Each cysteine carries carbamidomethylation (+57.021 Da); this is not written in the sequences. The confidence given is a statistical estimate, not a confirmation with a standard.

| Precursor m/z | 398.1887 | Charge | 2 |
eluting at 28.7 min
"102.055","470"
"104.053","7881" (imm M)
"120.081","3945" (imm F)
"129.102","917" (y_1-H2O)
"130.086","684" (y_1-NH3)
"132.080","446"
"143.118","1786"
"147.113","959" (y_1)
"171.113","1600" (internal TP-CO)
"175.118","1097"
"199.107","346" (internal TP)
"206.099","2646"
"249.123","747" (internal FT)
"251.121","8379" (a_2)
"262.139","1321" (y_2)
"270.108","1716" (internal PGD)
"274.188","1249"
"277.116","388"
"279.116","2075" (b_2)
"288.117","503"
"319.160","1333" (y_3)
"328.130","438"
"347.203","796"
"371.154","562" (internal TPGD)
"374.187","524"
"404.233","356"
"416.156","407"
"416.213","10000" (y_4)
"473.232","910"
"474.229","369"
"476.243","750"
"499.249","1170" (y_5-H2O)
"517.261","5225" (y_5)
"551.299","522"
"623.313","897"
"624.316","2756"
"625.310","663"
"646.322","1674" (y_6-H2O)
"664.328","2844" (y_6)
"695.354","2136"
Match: MFTPGDK (very high)
PTMs: none
Monoisotopic mass: 794.3633 Da
Precursor mass error: -0.5 ppm
Explained intensity: 73%
Bond coverage: 6 of 6
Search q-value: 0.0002
Neutral mass: 794.363 Da
Order not fixed by the main ion series: none

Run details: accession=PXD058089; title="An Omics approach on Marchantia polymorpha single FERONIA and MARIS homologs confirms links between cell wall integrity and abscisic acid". Organism: Marchantia polymorpha. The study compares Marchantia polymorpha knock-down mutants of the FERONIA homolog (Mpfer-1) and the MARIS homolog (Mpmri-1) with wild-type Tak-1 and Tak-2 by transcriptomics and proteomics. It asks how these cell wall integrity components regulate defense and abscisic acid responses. Sample conditions: run type: fraction series; material: thallus with rhizoids; pooled conditions: Tak-1, Tak-2, Mpfer-1, Mpmri-1; extract: strong cation exchange fractionation; fraction: SCX fraction 6. Digest: trypsin. The spectra come from Q Exactive Plus, and fragmentation was by HCD.